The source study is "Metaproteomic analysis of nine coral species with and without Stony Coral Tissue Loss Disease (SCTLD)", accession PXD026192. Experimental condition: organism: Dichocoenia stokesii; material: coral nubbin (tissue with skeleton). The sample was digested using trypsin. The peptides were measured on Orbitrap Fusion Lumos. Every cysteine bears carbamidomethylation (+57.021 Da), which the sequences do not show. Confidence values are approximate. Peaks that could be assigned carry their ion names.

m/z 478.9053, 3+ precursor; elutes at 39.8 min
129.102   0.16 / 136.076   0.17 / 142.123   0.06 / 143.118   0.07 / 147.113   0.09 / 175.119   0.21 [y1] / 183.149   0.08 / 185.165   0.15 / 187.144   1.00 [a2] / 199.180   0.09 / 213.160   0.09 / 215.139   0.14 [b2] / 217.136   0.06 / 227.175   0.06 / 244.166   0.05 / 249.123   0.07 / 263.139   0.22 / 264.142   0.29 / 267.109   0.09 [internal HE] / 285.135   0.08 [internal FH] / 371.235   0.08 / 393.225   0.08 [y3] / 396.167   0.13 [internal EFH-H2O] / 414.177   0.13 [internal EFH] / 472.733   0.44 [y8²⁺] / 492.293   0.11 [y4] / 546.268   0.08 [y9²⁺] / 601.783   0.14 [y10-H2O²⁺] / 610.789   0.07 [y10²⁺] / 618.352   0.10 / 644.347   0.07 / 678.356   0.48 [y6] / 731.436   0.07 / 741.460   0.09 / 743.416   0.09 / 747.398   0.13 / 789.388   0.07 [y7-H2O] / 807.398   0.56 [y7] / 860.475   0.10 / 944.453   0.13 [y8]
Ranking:
- TIEFHEGEVAFR: 99%
Formula: C65H95N17O20
Cleavages seen: 8 of 11
Measured neutral mass: 1433.694 Da
Specificity: one end was not made by the enzyme
Stretches of unproven order: T1-I2, G7-E8, A10-F11